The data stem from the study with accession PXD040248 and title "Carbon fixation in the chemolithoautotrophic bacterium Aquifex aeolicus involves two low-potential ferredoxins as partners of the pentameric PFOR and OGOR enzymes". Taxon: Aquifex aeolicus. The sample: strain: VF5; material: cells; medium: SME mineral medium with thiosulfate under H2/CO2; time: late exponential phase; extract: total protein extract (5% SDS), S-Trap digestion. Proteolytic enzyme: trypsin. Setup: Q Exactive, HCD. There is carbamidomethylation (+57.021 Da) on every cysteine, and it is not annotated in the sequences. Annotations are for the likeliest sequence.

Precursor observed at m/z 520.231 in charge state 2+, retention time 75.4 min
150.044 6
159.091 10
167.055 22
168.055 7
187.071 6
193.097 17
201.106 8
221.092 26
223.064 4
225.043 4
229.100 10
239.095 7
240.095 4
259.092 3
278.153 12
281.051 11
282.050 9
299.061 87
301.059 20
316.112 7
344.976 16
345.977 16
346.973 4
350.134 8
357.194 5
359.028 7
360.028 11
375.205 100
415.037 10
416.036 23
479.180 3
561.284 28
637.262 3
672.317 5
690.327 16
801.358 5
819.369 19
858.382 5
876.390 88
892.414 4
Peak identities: {"imm. W": 159.091, "int GE": 187.071, "a2": 193.097, "int PM-CO": 201.106, "b2": 221.092, "int PM": 229.100, "int EE": 259.092, "y2": 278.153, "int GEE": 316.112, "b3": 350.134, "y3-H2O": 357.194, "y3": 375.205, "b4": 479.180, "y4": 561.284, "y5-H2O": 672.317, "y5": 690.327, "y6-H2O": 801.358, "y6": 819.369, "y7-H2O": 858.382, "y7": 876.390}
Assignment: YGEEWPMK - 99%
Chemical formula: C48H66N10O14S
Monoisotopic mass: 1038.4481 Da
Bonds covered: 6 of 7
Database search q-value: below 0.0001
From protein: Propionate--CoA ligase (acs, O67872)
Residues: 368-375
Taxon: Aquifex aeolicus
Neutral mass: 1038.447 Da
Order not fixed by the main ion series: M7-K8